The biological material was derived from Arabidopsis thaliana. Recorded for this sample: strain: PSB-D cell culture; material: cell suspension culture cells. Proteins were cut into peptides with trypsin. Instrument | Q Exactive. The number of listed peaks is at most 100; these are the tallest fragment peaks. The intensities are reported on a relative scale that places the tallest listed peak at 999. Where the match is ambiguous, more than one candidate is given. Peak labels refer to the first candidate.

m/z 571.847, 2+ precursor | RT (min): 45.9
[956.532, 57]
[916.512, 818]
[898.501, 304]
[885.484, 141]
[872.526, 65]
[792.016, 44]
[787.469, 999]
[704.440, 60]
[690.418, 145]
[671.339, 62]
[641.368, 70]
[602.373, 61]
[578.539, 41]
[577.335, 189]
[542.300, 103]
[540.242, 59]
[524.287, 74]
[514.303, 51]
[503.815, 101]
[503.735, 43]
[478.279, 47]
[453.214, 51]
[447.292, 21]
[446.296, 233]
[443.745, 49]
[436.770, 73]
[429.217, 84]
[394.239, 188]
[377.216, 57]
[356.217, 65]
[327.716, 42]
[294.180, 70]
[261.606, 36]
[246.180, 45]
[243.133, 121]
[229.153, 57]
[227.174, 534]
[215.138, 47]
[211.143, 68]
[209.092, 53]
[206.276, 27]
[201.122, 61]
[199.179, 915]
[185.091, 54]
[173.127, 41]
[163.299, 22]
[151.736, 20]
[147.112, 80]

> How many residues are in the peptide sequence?
10 residues long.

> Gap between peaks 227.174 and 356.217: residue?
Observed difference: 129.043. Matching residue: glutamate (E). Residue mass: 129.043.

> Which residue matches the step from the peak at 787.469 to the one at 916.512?
Observed difference: 129.043. Matching residue: glutamate (E). Residue mass: 129.043.

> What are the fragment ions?
y1 = 147.11, internal SL-28 = 173.13, a2 = 199.18, internal SL = 201.12, internal PL = 211.14, internal IE-28 = 215.14, b2 = 227.17, y2-17 = 229.15, internal IE = 243.13, y2 = 246.18, b3 = 356.22, y7^2 = 394.24, internal PLMS = 429.22, y4 = 446.30, internal PLMSL = 542.30, y5 = 577.34, internal PLMSLV = 641.37, y6 = 690.42, y7 = 787.47, y8-18 = 898.50, y8 = 916.51

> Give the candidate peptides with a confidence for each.
LIEPLMSLVK
P(correct): 0.99